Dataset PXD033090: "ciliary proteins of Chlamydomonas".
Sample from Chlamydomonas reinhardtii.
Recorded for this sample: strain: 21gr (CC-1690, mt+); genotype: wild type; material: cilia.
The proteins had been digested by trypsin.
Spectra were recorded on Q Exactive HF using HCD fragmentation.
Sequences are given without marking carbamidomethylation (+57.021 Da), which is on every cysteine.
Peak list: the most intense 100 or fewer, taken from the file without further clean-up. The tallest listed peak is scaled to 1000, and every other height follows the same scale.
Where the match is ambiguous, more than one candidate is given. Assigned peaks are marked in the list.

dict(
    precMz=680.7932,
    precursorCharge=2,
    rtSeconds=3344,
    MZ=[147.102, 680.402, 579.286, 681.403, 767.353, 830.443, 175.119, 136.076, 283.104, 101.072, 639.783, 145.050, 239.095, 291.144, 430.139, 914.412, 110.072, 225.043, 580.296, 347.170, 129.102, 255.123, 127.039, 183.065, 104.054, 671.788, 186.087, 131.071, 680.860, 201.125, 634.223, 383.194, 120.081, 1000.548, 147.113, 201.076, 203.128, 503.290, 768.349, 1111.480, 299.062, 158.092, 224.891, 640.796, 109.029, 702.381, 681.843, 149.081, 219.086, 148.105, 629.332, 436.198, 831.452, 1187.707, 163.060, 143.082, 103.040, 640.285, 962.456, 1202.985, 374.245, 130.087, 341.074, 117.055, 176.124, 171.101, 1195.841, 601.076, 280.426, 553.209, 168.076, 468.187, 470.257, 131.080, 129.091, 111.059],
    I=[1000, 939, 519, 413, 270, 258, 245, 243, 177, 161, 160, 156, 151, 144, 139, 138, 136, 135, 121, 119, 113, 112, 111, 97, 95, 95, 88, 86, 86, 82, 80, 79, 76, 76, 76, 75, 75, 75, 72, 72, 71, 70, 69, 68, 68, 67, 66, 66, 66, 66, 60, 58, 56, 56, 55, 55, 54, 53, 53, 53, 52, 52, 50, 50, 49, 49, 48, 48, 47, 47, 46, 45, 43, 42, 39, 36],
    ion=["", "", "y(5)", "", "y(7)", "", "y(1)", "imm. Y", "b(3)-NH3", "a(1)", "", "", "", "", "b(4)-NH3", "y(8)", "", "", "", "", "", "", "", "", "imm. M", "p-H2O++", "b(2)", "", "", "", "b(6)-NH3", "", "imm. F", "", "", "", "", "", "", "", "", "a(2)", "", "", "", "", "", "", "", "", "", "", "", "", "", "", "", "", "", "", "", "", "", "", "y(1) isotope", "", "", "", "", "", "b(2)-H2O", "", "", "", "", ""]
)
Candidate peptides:
1) QGNM(+15.99)FGMPSGYR	fairly high
Elemental formula: C57H85N17O18S2; Theoretical neutral mass: 1359.5700 Da; Error: +1.4 ppm; Explained intensity: 27%; Neutral mass: 1359.572 Da